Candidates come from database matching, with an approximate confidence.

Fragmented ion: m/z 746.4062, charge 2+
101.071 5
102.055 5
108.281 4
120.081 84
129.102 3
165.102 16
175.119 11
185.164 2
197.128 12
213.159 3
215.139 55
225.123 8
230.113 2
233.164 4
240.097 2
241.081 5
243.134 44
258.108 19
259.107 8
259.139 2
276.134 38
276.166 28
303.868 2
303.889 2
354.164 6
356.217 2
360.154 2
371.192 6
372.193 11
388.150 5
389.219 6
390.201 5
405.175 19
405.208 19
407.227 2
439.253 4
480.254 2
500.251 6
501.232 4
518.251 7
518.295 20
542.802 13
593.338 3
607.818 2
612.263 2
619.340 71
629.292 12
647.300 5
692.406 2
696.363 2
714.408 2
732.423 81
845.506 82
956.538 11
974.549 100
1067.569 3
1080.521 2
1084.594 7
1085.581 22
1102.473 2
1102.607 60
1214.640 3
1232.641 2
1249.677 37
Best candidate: ELFQELLTLETR
Match probability: 99%
Modifications: none
Elemental formula: C67H110N16O22
Mass error: -0.1 ppm
Matched intensity: 90%
Cleavages seen: 10 of 11
Organism: Homo sapiens
Peak assignments: [(175.119, "y1"), (276.166, "y2"), (405.208, "y3"), (518.295, "y4"), (619.340, "y5"), (732.423, "y6"), (845.506, "y7"), (974.549, "y8"), (1102.607, "y9"), (1249.677, "y10"), (243.134, "b2"), (390.201, "b3"), (647.300, "b5"), (259.139, "y2-NH3"), (714.408, "y6-H2O"), (956.538, "y8-H2O"), (1084.594, "y9-H2O"), (1085.581, "y9-NH3"), (542.802, "y9-H2O 2+"), (1232.641, "y10-NH3"), (225.123, "b2-H2O"), (372.193, "b3-H2O"), (500.251, "b4-H2O"), (501.232, "b4-NH3"), (629.292, "b5-H2O"), (102.055, "a1"), (215.139, "a2"), (230.113, "QE-CO internal"), (240.097, "QE-H2O internal"), (258.108, "QE internal"), (276.134, "FQ internal"), (356.217, "ELL internal"), (371.192, "QEL internal"), (389.219, "LFQ internal"), (405.175, "FQE internal"), (101.071, "imm(Q)"), (120.081, "imm(F)")]

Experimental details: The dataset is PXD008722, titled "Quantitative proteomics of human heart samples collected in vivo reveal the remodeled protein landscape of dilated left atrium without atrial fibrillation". Biological source: Homo sapiens. Recorded for this sample: material: right atrium biopsy; clinical group: mitral valve regurgitation; fraction: 11. Protease: trypsin. The instrument was Q Exactive, and the fragmentation method was HCD.